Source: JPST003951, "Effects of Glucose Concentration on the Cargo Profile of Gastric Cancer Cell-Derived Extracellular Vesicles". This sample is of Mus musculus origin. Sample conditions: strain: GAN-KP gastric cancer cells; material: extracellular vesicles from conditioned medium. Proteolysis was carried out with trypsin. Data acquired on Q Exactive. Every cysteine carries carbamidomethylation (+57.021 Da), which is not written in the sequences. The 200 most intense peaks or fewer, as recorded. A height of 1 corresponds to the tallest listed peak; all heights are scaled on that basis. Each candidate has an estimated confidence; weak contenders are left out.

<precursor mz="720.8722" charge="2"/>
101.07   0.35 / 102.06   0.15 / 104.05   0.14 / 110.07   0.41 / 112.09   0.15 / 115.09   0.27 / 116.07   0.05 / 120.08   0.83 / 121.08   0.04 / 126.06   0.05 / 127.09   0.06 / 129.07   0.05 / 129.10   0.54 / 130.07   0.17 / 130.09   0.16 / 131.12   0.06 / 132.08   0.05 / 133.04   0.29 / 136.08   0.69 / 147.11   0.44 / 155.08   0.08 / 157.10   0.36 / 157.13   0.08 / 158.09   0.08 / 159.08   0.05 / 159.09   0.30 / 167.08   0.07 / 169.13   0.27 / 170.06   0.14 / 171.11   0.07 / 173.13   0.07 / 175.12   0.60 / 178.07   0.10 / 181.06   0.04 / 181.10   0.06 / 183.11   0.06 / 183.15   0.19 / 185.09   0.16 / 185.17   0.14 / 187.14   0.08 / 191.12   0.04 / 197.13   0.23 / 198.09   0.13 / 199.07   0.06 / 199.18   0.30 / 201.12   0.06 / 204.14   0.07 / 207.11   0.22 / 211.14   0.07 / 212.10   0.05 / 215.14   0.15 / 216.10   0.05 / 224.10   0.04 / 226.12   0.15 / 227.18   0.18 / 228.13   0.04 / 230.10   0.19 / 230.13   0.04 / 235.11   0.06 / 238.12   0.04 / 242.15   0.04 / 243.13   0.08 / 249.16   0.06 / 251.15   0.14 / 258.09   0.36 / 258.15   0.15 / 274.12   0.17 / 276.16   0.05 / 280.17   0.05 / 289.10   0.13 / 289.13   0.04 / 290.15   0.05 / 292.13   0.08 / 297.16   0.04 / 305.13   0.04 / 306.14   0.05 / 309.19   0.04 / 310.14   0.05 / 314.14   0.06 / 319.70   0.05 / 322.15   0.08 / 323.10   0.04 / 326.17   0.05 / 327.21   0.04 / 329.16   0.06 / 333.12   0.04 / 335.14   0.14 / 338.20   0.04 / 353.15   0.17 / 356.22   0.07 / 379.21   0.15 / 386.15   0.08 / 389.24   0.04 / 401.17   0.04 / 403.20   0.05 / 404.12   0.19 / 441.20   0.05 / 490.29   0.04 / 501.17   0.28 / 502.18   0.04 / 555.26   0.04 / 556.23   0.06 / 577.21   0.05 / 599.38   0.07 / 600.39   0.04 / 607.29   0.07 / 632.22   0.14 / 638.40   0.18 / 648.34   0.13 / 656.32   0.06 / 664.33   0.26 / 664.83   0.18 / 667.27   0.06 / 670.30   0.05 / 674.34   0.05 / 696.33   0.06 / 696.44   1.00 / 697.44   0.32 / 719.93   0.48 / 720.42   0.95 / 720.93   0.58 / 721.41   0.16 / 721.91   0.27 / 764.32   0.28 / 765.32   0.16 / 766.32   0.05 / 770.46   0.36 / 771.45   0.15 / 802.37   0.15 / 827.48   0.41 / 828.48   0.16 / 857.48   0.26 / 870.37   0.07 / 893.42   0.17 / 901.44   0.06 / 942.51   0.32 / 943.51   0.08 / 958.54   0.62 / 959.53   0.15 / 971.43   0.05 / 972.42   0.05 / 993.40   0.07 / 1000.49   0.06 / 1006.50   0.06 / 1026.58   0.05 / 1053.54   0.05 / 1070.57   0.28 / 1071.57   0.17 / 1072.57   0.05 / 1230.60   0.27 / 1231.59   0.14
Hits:
- IPCQDMPPTLIR, 99%
PTMs: only the fixed ones
Error: +2.3 ppm
Explained intensity: 26%
From protein: V-type proton ATPase subunit a (Tcirg1, Q91W06)
Location: 353-364
Species: Mus musculus
Matched peaks: 175.12 [y1] | 599.38 [y5] | 696.44 [y6] | 827.48 [y7] | 942.51 [y8] | 1070.57 [y9] | 1230.60 [y10] | 664.33 [y11++] | 211.14 [b2] | 158.09 [y1-NH3] | 1053.54 [y9-NH3] | 607.29 [y10-NH3++] | 183.15 [a2] | 386.15 [internal PCQ] | 404.12 [internal CQD] | 501.17 [internal PCQD] | 632.22 [internal PCQDM] | 101.07 [Q immonium] | 104.05 [M immonium] | 112.09 [R-NH3 immonium] | 133.04 [C(cam) immonium] | 502.18 [internal PCQD M+1] | 664.83 [y11++ M+1] | 697.44 [y6 M+1] | 828.48 [y7 M+1] | 1071.57 [y9 M+1] | 1072.57 [y9 M+2]